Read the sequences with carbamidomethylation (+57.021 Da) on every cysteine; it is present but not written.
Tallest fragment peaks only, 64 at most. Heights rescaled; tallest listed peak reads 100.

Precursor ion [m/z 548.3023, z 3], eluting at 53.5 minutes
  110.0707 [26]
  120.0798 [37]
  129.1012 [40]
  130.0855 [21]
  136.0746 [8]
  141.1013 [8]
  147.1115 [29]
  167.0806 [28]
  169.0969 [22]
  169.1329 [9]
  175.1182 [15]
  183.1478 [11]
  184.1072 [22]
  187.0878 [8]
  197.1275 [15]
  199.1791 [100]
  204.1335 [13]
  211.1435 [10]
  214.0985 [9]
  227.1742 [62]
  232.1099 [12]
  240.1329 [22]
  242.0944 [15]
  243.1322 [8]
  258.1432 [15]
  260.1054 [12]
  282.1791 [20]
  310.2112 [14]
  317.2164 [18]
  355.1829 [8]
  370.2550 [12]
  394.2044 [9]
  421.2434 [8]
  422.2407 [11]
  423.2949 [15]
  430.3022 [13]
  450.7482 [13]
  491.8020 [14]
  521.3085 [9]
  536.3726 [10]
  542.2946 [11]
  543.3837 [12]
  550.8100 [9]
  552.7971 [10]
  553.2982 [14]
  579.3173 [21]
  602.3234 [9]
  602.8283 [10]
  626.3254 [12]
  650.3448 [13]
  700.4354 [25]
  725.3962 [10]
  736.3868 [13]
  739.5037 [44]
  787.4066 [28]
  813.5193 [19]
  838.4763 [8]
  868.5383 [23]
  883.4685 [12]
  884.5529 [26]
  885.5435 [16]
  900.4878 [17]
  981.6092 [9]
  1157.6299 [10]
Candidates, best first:
1. QMLIGTVLHEVFQK (prob. 99%)
Theoretical neutral mass: 1641.8912 Da
Precursor mass error: -3.8 ppm
Matched intensity: 40%
Bond coverage: 9 of 13
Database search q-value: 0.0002
From protein: DNA replication ATP-dependent helicase/nuclease DNA2 (DNA2, P51530)
Protein positions: 155-168
Protein's organism: Homo sapiens
Measured neutral mass: 1641.885 Da
Matched peaks:
- y1, 147.1115
- y3, 422.2407
- y4, 521.3085
- y5, 650.3448
- y6, 787.4066
- y6^2+, 394.2044
- y7, 900.4878
- y7^2+, 450.7482
- y9^2+, 550.8100
- y10, 1157.6299
- y10^2+, 579.3173
- b2, 260.1054
- y1-H2O, 129.1012
- y1-NH3, 130.0855
- y2-NH3, 258.1432
- y7-NH3, 883.4685
- b2-H2O, 242.0944
- b3-H2O, 355.1829
- b6-H2O, 626.3254
- b7-H2O, 725.3962
- b8-H2O, 838.4763
- b10-H2O^2+, 552.7971
- b10-NH3^2+, 553.2982
- b11-H2O^2+, 602.3234
- b11-NH3^2+, 602.8283
- a2, 232.1099
- p-H2O^3+, 542.2946
- immonium H, 110.0707
- immonium F, 120.0798
Probably mixed in: LPAIALDLLR (2+, m/z 547.85): y1 175.1182, b2 211.1435, b3 282.1791, y6 700.4354, y7 813.5193, y8 884.5529, y9 981.6092

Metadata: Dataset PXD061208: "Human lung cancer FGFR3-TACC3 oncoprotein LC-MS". The origin of the sample is Homo sapiens. Conditions of this sample: strain: A549; material: cell lysate immunoprecipitate; extract: anti-FLAG immunoprecipitation. The digesting enzyme was trypsin. The instrument was Orbitrap Exploris 480, and the fragmentation method was HCD.